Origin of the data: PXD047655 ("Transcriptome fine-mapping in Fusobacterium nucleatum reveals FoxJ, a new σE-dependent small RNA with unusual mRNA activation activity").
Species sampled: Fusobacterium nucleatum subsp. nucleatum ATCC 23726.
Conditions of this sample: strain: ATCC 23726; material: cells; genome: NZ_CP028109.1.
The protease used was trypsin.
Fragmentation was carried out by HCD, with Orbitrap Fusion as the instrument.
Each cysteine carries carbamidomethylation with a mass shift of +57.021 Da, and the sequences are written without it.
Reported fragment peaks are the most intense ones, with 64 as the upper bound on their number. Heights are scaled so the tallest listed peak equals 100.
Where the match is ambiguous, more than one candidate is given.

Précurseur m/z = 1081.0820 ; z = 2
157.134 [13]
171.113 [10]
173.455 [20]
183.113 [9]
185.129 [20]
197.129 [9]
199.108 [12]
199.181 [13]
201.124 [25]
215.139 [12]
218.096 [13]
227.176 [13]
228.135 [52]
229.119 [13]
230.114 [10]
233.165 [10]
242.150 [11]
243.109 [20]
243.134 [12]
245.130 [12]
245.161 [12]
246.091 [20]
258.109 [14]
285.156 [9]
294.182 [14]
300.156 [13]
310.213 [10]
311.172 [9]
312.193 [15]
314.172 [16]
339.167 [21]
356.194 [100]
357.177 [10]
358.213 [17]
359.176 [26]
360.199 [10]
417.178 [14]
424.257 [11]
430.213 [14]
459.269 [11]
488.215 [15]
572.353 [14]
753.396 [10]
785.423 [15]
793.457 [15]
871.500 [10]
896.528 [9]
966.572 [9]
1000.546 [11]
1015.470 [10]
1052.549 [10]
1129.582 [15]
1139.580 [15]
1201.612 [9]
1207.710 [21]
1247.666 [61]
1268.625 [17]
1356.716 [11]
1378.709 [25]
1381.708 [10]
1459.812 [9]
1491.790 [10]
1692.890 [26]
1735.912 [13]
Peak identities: 753.40 [y_6] | 1052.55 [y_9 +GIE] | 1139.58 [y_10 +S] | 1268.63 [y_11 +E] | 1381.71 [y_12 +I] | 1692.89 [y_15 +PTL] | 228.14 [b_2 +LN] | 356.19 [b_3 +Q] | 339.17 [b_3-NH3] | 294.18 [int(IPT-H2O)] | 300.16 [int(GIE)] | 312.19 [int(IPT)] | 357.18 [int(IEN)]
Matches: {"LNQIPTLIESGIENFMITK": "probable"}
Modifications: none; Elemental formula: C97H161N23O30S; Calculated monoisotopic mass: 2160.1500 Da; Error: -0.3 ppm; Share of listed intensity explained: 30%; Backbone bonds with an ion: 8 of 18; Protein's organism: Fusobacterium nucleatum; Stretches of unproven order: L1-N2, P5-L7, G11-E13, N14-K19